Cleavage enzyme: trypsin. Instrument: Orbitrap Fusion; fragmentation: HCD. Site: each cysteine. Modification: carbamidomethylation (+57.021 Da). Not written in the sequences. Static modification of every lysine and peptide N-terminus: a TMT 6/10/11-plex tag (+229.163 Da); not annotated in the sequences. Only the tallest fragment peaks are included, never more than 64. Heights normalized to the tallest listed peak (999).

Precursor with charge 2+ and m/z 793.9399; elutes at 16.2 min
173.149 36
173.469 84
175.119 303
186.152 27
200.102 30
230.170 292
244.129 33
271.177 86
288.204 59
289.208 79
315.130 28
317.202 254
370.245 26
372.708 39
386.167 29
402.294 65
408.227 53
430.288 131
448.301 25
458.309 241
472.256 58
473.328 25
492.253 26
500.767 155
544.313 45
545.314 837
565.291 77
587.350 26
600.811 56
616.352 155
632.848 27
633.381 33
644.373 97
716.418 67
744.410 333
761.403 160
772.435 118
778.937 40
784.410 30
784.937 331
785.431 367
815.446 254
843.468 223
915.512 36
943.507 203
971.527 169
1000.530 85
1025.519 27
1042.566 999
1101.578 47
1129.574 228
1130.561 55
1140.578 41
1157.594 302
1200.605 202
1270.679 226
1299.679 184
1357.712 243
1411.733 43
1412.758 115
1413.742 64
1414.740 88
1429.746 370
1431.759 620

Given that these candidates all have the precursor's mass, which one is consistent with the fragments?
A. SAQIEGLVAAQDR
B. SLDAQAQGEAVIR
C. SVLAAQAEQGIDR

It is B, SLDAQAQGEAVIR. Per candidate, the matched b and y ions number 6 for A, 23 for B and 4 for C.

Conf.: 99%
Interpreted peaks:
- y1, 175.119
- int(AQ), 200.102
- cleaved tag, 230.170
- y2-NH3, 271.177
- y2, 288.204
- a1, 289.208
- int(DAQ), 315.130
- b1, 317.202
- y3-NH3, 370.245
- int(DAQA), 386.167
- a2, 402.294
- b2, 430.288
- y4, 458.309
- b3, 545.314
- y5, 587.350
- b4, 616.352
- y6, 644.373
- a5, 716.418
- b5, 744.410
- y7, 772.435
- prec-H2O^2, 784.937
- prec-NH3^2, 785.431
- b6, 815.446
- y8, 843.468
- a7, 915.512
- b7, 943.507
- y9, 971.527
- b8, 1000.530
- y10, 1042.566
- a9, 1101.578
- b9, 1129.574
- y11, 1157.594
- b10, 1200.605
- y12, 1270.679
- b11, 1299.679
- b12, 1412.758